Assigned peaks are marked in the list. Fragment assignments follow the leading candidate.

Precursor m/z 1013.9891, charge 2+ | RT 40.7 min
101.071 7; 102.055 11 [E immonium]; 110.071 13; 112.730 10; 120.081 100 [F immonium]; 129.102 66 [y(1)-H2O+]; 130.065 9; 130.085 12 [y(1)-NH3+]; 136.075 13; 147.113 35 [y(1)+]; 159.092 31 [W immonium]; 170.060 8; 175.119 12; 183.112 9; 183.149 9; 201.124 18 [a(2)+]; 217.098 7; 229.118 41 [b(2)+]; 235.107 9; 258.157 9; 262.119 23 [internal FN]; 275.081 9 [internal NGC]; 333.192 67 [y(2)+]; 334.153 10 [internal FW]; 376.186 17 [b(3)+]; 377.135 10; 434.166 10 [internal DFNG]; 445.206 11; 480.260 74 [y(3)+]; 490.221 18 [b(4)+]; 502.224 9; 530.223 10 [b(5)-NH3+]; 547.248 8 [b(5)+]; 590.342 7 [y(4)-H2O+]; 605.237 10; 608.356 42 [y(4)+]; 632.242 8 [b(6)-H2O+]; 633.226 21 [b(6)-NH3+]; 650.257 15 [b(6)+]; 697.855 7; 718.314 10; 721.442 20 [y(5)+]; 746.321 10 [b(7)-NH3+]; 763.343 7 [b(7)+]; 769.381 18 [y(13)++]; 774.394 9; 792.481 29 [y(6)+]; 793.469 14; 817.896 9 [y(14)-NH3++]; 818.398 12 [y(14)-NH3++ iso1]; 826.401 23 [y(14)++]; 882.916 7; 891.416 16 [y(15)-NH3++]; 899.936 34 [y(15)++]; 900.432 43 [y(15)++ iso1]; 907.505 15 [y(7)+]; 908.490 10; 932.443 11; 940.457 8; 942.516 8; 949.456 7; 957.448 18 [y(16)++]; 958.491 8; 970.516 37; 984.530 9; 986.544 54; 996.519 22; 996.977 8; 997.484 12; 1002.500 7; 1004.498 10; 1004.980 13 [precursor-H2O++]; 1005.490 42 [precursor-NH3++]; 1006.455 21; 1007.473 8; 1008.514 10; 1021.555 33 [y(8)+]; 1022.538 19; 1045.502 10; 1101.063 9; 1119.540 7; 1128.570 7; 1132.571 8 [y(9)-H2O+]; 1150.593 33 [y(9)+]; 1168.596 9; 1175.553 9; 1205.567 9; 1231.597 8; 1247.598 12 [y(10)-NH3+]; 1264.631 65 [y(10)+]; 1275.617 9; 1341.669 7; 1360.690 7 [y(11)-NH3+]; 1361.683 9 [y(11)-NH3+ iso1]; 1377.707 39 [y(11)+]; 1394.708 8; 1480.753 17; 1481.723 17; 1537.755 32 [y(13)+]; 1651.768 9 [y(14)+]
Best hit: LDFNGCLNENDALKFWK
Estimated confidence: almost certain, 99%
Molecular formula: C92H135N23O27S; Calculated mass: 2025.9618 Da; Matched intensity: 67%; Bond coverage: 16 of 16; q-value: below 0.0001; Source protein: Enolase C-terminal domain-containing protein (Amuc_1816, B2UN23); Protein's organism: Akkermansia muciniphila; Precursor neutral mass: 2025.964 Da

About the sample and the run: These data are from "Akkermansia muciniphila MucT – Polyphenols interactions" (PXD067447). Derived from Akkermansia muciniphila ATCC BAA-835. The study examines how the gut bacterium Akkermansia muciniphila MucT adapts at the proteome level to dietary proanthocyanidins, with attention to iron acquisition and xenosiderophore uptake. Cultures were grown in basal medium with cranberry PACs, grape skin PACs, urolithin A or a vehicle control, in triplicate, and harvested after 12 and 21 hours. Conditions of this sample: strain: MucT (ATCC BAA-835); material: cells; medium: basal medium; treatment: vehicle control; time: 21 h. The proteins had been digested by trypsin. Peptides were fragmented with HCD and the spectra were recorded on Orbitrap Exploris 480.